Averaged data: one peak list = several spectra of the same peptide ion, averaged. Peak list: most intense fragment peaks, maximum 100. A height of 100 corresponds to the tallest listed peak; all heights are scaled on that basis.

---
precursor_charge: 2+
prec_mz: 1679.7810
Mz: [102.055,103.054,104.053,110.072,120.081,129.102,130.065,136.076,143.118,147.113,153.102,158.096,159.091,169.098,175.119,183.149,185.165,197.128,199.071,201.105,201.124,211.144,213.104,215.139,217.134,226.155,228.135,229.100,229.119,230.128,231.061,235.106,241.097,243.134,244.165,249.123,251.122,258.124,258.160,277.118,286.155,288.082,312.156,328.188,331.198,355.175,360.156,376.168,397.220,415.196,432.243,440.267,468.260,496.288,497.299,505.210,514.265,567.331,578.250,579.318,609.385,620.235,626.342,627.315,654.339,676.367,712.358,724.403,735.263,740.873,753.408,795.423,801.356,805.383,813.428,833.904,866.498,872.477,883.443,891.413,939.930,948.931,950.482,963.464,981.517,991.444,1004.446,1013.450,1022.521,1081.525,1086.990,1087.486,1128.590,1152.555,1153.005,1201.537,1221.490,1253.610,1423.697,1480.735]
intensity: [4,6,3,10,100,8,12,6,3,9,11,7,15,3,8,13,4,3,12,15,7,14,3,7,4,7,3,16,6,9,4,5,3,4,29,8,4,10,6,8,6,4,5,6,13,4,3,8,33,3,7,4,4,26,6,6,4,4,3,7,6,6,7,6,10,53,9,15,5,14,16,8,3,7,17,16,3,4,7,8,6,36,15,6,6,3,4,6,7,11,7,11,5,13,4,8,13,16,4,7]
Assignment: APLWVIDFPM[+15.9949]FEDDGEGGLTAMHHPFTSPK - secure
PTMs: oxidation on M10
Cleavages seen: 22 of 29
Source protein: Aspartate--tRNA ligase (aspS, P21889)
Protein positions: 426-455
Order taken from the database: A1-P2, L3-W4, I6-M10, G18-L19
Identified fragments:
m/z 102.055: immonium E
m/z 104.053: immonium M
m/z 110.072: immonium H
m/z 120.081: immonium F
m/z 129.102: y1-H2O
m/z 147.113: y1
m/z 159.091: immonium W
m/z 169.098: b2
m/z 183.149: int. PL-CO
m/z 197.128: int. LT-H2O
m/z 201.124: int. ID-CO
m/z 211.144: int. PL
m/z 215.139: int. LT
m/z 226.155: y2-H2O
m/z 228.135: int. GGL
m/z 229.119: int. ID
m/z 231.061: int. DD
m/z 244.165: y2
m/z 249.123: int. FT
m/z 258.160: int. WV-CO
m/z 277.118: int. FE
m/z 286.155: int. WV
m/z 288.082: int. DDG
m/z 328.188: int. VID
m/z 331.198: y3
m/z 360.156: int. DFP
m/z 397.220: int. PLW
m/z 432.243: y4
m/z 440.267: a4
m/z 468.260: b4
m/z 496.288: int. PLWV
m/z 497.299: int. PLWV 13C
m/z 514.265: int. WVID
m/z 567.331: b5
m/z 579.318: y5
m/z 609.385: int. PLWVI
m/z 676.367: y6
m/z 724.403: int. PLWVID
m/z 805.383: y15(2+)
m/z 813.428: y7
m/z 833.904: y16(2+)
m/z 891.413: y17(2+)
m/z 939.930: y18-H2O(2+)
m/z 948.931: y18(2+)
m/z 950.482: y8
m/z 1004.446: y19-H2O(2+)
m/z 1013.450: y19(2+)
m/z 1081.525: y9
m/z 1086.990: y20(2+)
m/z 1087.486: y20(2+) 13C
m/z 1152.555: y10
m/z 1253.610: y11
m/z 1423.697: y13
m/z 1480.735: y14

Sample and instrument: Source species: Escherichia coli. Which fragmentation method? HCD.